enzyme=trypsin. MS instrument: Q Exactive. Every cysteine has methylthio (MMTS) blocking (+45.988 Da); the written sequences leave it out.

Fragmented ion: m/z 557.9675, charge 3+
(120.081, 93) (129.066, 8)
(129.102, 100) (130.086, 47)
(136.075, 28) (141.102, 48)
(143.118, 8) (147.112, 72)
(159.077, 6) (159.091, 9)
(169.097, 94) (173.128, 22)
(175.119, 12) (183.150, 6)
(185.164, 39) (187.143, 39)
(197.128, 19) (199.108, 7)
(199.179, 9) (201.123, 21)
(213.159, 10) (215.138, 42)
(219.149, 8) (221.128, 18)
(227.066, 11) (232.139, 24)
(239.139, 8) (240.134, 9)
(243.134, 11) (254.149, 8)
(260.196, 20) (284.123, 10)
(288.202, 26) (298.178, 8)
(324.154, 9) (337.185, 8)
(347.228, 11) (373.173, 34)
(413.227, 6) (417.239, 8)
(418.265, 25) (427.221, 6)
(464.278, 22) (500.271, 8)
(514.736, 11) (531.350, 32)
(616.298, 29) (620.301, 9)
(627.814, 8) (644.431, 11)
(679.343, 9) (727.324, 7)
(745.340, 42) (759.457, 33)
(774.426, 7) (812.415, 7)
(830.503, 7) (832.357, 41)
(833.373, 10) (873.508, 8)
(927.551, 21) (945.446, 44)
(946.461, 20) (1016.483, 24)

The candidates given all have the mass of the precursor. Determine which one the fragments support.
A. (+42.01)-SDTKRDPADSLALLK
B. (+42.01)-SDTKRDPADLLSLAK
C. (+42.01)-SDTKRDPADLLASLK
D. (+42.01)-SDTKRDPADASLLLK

Answer C: (+42.01)-SDTKRDPADLLASLK.

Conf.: 99%
What each peak is: 129.102 is y1-H2O, 130.086 is y1-NH3, 147.112 is y1, 201.123 is y4-NH3^2, 227.066 is b2-H2O, 260.196 is y2, 284.123 is int(DPA), 347.228 is y3, 373.173 is b6^2, 418.265 is y4, 464.278 is y9^2, 514.736 is b9^2, 531.350 is y5, 627.814 is b11^2, 644.431 is y6, 727.324 is b6-H2O, 745.340 is b6, 759.457 is y7, 830.503 is y8, 927.551 is y9